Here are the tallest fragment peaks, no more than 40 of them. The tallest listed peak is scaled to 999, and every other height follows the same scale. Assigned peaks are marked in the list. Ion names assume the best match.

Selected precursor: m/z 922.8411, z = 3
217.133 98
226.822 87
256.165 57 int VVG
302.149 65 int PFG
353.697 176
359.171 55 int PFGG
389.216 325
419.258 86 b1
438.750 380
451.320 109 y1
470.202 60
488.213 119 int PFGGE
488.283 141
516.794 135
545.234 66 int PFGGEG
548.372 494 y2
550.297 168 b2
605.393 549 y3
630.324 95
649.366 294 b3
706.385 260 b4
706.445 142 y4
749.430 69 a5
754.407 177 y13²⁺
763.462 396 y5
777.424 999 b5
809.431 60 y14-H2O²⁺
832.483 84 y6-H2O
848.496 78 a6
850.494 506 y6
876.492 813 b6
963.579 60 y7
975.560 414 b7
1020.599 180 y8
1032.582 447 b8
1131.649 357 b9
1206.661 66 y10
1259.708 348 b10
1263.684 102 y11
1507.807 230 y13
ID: [TMTpro]-NMVGAVVGVQPFGGEGLSGTGPK[TMTpro]
Confidence: 99%
Other contenders: none
Modified residues: a TMTpro tag on the N-terminus and a TMTpro tag on K23 | Monoisotopic mass: 2765.5031 Da | Mass error: -0.6 ppm | Matched intensity: 84% | Stretches of unproven order: P11-F12, G14-E15

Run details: Protease used: trypsin. Recorded on Orbitrap Fusion Lumos.